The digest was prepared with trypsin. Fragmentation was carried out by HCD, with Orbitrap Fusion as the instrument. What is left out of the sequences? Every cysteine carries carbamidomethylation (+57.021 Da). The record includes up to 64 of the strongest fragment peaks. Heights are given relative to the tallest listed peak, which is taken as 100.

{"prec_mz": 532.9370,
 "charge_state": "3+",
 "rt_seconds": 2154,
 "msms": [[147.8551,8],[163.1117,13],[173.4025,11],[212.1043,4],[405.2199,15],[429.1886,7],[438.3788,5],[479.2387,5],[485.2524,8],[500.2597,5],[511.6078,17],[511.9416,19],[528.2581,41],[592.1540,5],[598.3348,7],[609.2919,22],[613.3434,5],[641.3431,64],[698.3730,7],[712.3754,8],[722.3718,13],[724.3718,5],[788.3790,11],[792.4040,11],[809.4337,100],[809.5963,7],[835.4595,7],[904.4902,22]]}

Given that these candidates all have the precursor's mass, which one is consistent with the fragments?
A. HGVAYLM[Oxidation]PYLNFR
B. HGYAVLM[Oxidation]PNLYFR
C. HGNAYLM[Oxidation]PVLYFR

The answer is B.

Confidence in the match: confident, 99%
Marked peaks: y3 at 485.2524, y4 at 598.3348, y5 at 712.3754, y6 at 809.4337, y6²⁺ at 405.2199, b4 at 429.1886, b5 at 528.2581, b6 at 641.3431, b7 at 788.3790, y6-NH3 at 792.4040, a5 at 500.2597, a6 at 613.3434, p-CH4SO³⁺ at 511.6078, int(PN) at 212.1043, p-CH4SO³⁺ iso1 at 511.9416